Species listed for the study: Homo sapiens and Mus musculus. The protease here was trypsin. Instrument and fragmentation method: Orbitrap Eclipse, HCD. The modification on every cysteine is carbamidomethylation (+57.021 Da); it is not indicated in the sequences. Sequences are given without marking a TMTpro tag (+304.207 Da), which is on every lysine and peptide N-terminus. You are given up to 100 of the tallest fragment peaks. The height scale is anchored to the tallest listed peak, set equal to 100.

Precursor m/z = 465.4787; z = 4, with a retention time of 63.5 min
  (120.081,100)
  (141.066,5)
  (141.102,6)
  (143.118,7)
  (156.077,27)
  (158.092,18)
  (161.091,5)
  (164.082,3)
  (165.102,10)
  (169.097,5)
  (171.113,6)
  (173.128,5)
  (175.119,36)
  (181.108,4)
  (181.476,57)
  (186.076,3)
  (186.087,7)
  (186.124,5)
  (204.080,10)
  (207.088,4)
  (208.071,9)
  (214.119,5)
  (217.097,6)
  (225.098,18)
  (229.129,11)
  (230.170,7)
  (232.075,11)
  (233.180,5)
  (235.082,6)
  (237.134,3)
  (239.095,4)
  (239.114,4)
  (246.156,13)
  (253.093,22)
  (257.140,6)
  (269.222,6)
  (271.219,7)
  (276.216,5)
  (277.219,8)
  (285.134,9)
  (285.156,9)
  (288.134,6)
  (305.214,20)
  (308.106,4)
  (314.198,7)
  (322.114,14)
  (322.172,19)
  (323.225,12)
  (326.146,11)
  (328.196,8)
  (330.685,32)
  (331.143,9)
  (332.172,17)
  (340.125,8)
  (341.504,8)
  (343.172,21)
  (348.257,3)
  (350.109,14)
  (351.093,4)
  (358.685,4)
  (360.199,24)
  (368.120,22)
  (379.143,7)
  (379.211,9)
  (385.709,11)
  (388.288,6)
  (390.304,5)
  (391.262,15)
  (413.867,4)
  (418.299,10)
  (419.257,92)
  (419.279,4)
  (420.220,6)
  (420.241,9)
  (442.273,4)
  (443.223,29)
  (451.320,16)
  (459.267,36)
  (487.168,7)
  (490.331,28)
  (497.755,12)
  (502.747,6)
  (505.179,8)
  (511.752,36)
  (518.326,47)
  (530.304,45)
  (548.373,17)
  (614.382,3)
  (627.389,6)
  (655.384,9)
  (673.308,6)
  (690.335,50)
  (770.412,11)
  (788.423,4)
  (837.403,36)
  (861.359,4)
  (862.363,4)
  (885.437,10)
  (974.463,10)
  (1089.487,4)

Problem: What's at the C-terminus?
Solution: Residue: arginine (R).

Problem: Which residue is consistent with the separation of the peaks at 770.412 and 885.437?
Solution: The separation is 115.025, consistent with asparagine (N) with deamidation at residue mass 115.027.

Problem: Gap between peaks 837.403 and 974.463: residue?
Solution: With a residue mass of 137.059, histidine (H) matches the gap of 137.060.

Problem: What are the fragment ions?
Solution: Imm-F (120.081) | b1 (419.257) | y6 (690.335) | b2 (518.326) | y5 (530.304) | b6++ (511.752) | y7 (837.403) | y1 (175.119) | y4 (459.267) | b5++ (443.223) | a2 (490.331) | y3 (360.199) | HD internal (253.093) | HDN(deam) internal (368.120) | y3-NH3 (343.172) | whole tag (305.214) | y1-NH3 (158.092) | HD-CO internal (225.098) | a1 (391.262) | y2 (246.156) | b4 (770.412) | b4++ (385.709) | CA internal (232.075) | y2-NH3 (229.129) | CA-CO internal (204.080) | b5 (885.437) | y8 (974.463) | AVN internal (285.156) | HF internal (285.134) | b3 (655.384) | CAV internal (331.143) | HDN(deam)H internal (505.179) | b6+++ (341.504) | b3++ (328.196) | AV-CO internal (143.118) | NA internal (186.087) | FCA internal (379.143) | y6-NH3 (673.308) | AV internal (171.113) | y5-NH3++ (257.140) | a3 (627.389) | b6-H2O++ (502.747) | VN internal (214.119) | VN-CO internal (186.124) | FC internal (308.106) | y9 (1089.487) | VH internal (237.134)

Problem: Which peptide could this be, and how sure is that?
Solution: NVHDN(deam)HFCAVNAR (99%)

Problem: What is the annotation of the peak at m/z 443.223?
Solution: At m/z 443.223 the ion is b5++, which denotes the first 5 residues (NVHDN), charge 2+.

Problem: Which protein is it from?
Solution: Coronin-2B (Coro2b, Q8BH44, Mus musculus), residues 39 to 51.